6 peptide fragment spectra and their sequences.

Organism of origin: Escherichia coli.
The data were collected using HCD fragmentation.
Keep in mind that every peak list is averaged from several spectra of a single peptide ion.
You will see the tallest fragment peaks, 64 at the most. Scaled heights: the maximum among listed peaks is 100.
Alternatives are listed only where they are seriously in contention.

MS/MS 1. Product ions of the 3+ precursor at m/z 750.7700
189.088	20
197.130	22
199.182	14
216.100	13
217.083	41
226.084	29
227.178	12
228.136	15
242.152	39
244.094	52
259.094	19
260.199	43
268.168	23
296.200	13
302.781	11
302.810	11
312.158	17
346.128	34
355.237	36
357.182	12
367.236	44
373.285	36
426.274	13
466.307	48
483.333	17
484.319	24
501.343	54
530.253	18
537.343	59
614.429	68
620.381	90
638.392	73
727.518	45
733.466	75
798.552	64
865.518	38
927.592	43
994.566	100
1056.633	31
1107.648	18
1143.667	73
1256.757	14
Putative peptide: (+57.02)-LPVVATLNELSEEALIQILK
Estimated probability: 99%
Competing matches: -
Elemental formula: C102H176N24O32
Protein match: ATP-dependent Clp protease ATP-binding subunit ClpX (clpX, P0A6H1)
Position in protein: 308-327
Identified fragments: [(189.088, "int SE-CO"), (197.130, "int PV"), (199.182, "int LI-CO"), (216.100, "int NE-CO"), (217.083, "int SE"), (226.084, "int NE-H2O"), (227.178, "int LI"), (228.136, "int LN"), (242.152, "int IQ"), (244.094, "int NE"), (259.094, "int EE"), (260.199, "y(2)"), (268.168, "b(2)"), (296.200, "int PVV"), (346.128, "int SEE"), (355.237, "int LIQ"), (357.182, "int LNE"), (367.236, "b(3)"), (373.285, "y(3)"), (426.274, "int ALIQ"), (466.307, "b(4)"), (483.333, "y(4)-H2O"), (484.319, "y(4)-NH3"), (501.343, "y(4)"), (537.343, "b(5)"), (614.429, "y(5)"), (620.381, "b(6)-H2O"), (638.392, "b(6)"), (727.518, "y(6)"), (733.466, "b(7)-H2O"), (798.552, "y(7)"), (865.518, "b(8)"), (927.592, "y(8)"), (994.566, "b(9)"), (1056.633, "y(9)"), (1107.648, "b(10)"), (1143.667, "y(10)"), (1256.757, "y(11)")]

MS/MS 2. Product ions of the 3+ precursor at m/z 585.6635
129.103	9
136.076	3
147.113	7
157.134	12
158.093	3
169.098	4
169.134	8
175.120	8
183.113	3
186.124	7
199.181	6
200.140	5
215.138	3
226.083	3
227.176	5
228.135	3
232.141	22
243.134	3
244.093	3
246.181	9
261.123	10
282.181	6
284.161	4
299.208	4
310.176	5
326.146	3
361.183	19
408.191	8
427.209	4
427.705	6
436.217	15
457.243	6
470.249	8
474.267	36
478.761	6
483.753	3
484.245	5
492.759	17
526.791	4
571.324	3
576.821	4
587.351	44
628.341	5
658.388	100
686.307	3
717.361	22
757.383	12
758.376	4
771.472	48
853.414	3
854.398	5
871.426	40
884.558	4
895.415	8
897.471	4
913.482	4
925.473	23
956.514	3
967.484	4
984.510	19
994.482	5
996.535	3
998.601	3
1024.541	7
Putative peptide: LKGNT(+57.02)GENLLALLEGR
Estimated probability: 99%
Competing matches: -
Elemental formula: C75H131N23O25
Protein match: Small ribosomal subunit protein uS4 (rpsD, P0A7V8)
Position in protein: 82-97
Identified fragments: [(158.093, "y(1)-NH3"), (175.120, "y(1)"), (186.124, "int KG"), (199.181, "int LL-CO"), (200.140, "int NL-CO"), (215.138, "int LE-CO"), (226.083, "int EN-H2O"), (227.176, "int LL"), (228.135, "int NL"), (232.141, "y(2)"), (243.134, "int LE"), (244.093, "int EN"), (282.181, "b(3)-NH3"), (299.208, "b(3)"), (361.183, "y(3)"), (427.209, "b(8)-H2O^2"), (427.705, "b(8)-NH3^2"), (436.217, "b(8)^2"), (457.243, "y(4)-NH3"), (474.267, "y(4)"), (483.753, "b(9)-H2O^2"), (484.245, "b(9)-NH3^2"), (492.759, "b(9)^2"), (571.324, "b(5)"), (587.351, "y(5)"), (628.341, "b(6)"), (658.388, "y(6)"), (757.383, "b(7)"), (758.376, "b(7) iso1"), (771.472, "y(7)"), (853.414, "b(8)-H2O"), (854.398, "b(8)-NH3"), (871.426, "b(8)"), (884.558, "y(8)"), (956.514, "a(9)"), (967.484, "b(9)-NH3"), (984.510, "b(9)"), (998.601, "y(9)")]

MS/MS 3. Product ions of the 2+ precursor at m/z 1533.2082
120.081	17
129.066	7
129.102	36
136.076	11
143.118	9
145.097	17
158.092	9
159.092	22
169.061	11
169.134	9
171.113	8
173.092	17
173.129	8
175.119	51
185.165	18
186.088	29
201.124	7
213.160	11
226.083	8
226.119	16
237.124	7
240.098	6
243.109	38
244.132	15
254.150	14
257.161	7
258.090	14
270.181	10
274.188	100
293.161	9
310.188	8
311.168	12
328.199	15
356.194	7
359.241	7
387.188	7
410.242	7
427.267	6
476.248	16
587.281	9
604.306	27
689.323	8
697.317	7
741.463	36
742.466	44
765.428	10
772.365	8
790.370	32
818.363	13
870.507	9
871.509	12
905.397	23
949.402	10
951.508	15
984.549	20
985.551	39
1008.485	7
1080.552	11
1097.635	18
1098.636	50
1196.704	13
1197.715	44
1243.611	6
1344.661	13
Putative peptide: ATVDKPCPVNM(+15.99)TNHVYFNLDGEQSDVR
Estimated probability: 85%
Competing matches: another sequence or form 15%
Elemental formula: C130H201N37O45S2
Protein match: Aldose 1-epimerase (galM, P0A9C3)
Position in protein: 162-188
Identified fragments: [(120.081, "F immonium"), (136.076, "Y immonium"), (145.097, "a(2)"), (158.092, "y(1)-NH3"), (173.092, "b(2)"), (175.119, "y(1)"), (254.150, "b(3)-H2O"), (257.161, "y(2)-NH3"), (274.188, "y(2)"), (311.168, "int PVN"), (387.188, "b(4)"), (476.248, "y(4)"), (587.281, "y(5)-NH3"), (604.306, "y(5)"), (772.365, "y(7)-H2O"), (790.370, "y(7)"), (905.397, "y(8)"), (1008.485, "b(10)-NH3")]

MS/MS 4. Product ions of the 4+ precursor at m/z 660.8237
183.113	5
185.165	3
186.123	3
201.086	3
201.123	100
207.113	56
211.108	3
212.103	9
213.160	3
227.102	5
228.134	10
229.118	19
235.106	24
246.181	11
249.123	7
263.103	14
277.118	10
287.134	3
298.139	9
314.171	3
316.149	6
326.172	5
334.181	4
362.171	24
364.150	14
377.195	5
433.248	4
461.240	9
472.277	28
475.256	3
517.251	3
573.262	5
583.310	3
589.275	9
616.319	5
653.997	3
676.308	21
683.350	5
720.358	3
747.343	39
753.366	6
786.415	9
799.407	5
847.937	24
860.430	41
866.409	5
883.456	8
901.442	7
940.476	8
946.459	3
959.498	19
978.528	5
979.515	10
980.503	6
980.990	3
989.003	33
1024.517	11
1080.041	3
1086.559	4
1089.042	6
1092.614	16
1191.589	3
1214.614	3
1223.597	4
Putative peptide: DISFEAPNAPHVFQK(+58.01)DWQPEVK
Estimated probability: 90%
Competing matches: -
Elemental formula: C121H174N30O37
Protein match: Protein-export protein SecB (secB, P0AG86)
Position in protein: 20-41
Identified fragments: [(201.123, "a(2)"), (211.108, "b(2)-H2O"), (229.118, "b(2)"), (246.181, "y(2)"), (298.139, "b(3)-H2O"), (316.149, "b(3)"), (326.172, "int PEV"), (364.150, "int SFE"), (472.277, "y(4)"), (517.251, "int PNAPH"), (583.310, "y(5)-NH3"), (616.319, "int PNAPHV"), (786.415, "y(6)"), (901.442, "y(7)"), (980.990, "y(16)-NH3^2")]

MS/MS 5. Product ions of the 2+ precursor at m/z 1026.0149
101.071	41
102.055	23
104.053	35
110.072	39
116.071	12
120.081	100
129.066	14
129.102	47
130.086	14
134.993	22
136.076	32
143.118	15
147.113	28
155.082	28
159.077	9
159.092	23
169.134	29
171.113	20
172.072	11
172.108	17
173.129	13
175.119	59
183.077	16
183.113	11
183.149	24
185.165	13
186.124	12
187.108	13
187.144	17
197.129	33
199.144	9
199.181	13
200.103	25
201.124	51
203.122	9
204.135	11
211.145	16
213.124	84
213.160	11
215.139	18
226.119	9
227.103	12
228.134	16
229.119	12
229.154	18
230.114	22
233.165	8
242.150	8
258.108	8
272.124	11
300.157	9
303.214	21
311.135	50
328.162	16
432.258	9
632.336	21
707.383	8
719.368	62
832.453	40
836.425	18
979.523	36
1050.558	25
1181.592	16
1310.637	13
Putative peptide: QAQINGLEM(+15.99)AFLSAEEKR
Estimated probability: 99%
Competing matches: -
Elemental formula: C87H143N25O30S
Protein match: Adenosine deaminase (add, P22333)
Position in protein: 307-324
Identified fragments: [(101.071, "a(1)"), (102.055, "E immonium"), (104.053, "M immonium"), (120.081, "F immonium"), (143.118, "int GL-CO"), (159.077, "int SA"), (171.113, "int GL"), (172.072, "int NG"), (172.108, "a(2)"), (173.129, "int LS-CO"), (175.119, "y(1)"), (183.077, "b(2)-NH3"), (183.113, "int LS-H2O"), (200.103, "b(2)"), (201.124, "int LS"), (228.134, "int IN"), (242.150, "int QI"), (300.157, "int GLE"), (303.214, "y(2)"), (311.135, "b(3)-NH3"), (328.162, "b(3)"), (432.258, "y(3)"), (632.336, "y(5)"), (707.383, "b(7)-H2O"), (719.368, "y(6)"), (832.453, "y(7)"), (836.425, "b(8)-H2O"), (979.523, "y(8)"), (1050.558, "y(9)")]

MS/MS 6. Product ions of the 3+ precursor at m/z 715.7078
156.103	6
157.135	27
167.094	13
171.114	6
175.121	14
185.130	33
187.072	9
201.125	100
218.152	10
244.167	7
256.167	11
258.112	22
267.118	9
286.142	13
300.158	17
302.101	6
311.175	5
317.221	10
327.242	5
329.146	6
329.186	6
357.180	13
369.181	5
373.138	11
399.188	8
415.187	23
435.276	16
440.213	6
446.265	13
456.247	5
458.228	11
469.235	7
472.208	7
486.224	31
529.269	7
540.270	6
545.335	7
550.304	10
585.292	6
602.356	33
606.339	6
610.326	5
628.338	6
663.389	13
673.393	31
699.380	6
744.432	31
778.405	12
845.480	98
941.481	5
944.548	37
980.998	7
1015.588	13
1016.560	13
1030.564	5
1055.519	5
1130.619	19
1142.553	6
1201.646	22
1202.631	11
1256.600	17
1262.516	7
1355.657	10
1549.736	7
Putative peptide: IAAVLQH(+57.02)VNSNYDIDLFR
Estimated probability: 99%
Competing matches: -
Elemental formula: C96H149N27O29
Protein match: Alanine--tRNA ligase (alaS, P00957)
Position in protein: 244-261
Identified fragments: [(157.135, "a(2)"), (175.121, "y(1)"), (185.130, "b(2)"), (256.167, "b(3)"), (435.276, "y(3)"), (550.304, "y(4)"), (663.389, "y(5)"), (778.405, "y(6)"), (941.481, "y(7)"), (980.998, "y(16)^2"), (1055.519, "y(8)"), (1142.553, "y(9)"), (1256.600, "y(10)"), (1355.657, "y(11)"), (1549.736, "y(12)")]